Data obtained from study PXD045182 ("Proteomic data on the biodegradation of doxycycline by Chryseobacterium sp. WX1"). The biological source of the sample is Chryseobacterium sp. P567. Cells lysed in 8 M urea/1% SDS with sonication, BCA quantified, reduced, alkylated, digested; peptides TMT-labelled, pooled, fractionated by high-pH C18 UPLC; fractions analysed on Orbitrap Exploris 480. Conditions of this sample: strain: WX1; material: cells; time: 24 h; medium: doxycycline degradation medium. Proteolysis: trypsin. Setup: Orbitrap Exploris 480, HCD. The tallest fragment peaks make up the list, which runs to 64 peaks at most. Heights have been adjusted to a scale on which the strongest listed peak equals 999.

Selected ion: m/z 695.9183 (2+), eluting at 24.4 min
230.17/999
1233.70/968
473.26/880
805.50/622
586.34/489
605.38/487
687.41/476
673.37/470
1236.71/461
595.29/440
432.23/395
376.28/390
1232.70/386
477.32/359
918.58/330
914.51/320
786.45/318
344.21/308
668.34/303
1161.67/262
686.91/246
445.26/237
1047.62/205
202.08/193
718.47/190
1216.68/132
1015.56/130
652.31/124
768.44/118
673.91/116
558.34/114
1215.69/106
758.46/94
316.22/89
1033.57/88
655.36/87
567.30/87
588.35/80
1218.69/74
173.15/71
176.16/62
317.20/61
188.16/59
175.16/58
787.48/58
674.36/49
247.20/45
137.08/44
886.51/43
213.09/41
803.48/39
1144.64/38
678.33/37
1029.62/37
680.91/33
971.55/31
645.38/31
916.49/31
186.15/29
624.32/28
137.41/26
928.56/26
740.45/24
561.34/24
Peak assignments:
* 230.17 = intact tag
* 316.22 = a1
* 344.21 = b1
* 376.28 = y1
* 445.26 = a2
* 473.26 = b2
* 477.32 = y2
* 558.34 = a3
* 586.34 = b3
* 588.35 = y3-NH3
* 605.38 = y3
* 645.38 = a4
* 655.36 = b4-H2O
* 673.37 = b4
* 686.91 = precursor-H2O++
* 687.41 = precursor-NH3++
* 718.47 = y4
* 758.46 = a5
* 768.44 = b5-H2O
* 786.45 = b5
* 805.50 = y5
* 886.51 = a6
* 914.51 = b6
* 918.58 = y6
* 1015.56 = b7
* 1029.62 = y7-H2O
* 1047.62 = y7
Putative peptide: [+229.1629]-NEISIQTK[+229.1629] [0.99]
Modifications: a TMT 6/10/11-plex tag on the N-terminus and a TMT 6/10/11-plex tag on K8
Elemental formula: C55[13C]8H109N13[15N]2O19
Precursor mass error: -0.9 ppm
Explained intensity: 62%
Bonds covered: 7 of 7
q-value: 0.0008